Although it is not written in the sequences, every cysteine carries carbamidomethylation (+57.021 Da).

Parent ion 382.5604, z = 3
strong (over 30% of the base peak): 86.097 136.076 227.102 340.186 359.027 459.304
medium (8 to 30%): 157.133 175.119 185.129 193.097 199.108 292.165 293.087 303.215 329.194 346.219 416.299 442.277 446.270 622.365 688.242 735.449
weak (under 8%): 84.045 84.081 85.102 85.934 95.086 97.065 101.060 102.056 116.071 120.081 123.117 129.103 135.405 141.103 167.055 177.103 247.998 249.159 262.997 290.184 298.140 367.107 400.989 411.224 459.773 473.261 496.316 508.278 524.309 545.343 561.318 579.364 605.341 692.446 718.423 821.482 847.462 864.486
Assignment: IAPELYLK[+43.0058]R (highly likely, 90%)
Modified residues: carbamylation on K8
Molecular formula: C53H88N14O14
Error: -0.9 ppm
Bonds covered: 7 of 8
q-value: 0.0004
Source protein: Lysine--tRNA ligase (lysS, Q9HXU0)
Stretches of unproven order: I1-A2
Peak assignments: E-H2O immonium (84.05), L/I immonium (86.10), E immonium (102.06), Y immonium (136.08), a2+ (157.13), y1+ (175.12), b2+ (185.13), internal PE-CO (199.11), internal PE (227.10), internal APE (298.14), y2-NH3+ (329.19), internal PEL (340.19), y2+ (346.22), b4+ (411.22), y3-NH3+ (442.28), y3+ (459.30), a5+ (496.32), y8-NH3++ (508.28), b5+ (524.31), y4-NH3+ (605.34), y4+ (622.37), y5-NH3+ (718.42), y5+ (735.45), y6-NH3+ (847.46), y6+ (864.49)

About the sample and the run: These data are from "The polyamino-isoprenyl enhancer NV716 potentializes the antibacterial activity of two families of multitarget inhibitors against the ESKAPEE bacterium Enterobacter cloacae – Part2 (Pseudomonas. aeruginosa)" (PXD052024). The sample under study is from Pseudomonas aeruginosa BWHPSA046. Protease: trypsin. Measurements were performed with Q Exactive Plus as the instrument. The software merged each recognised isotope cluster into one peak at charge 1.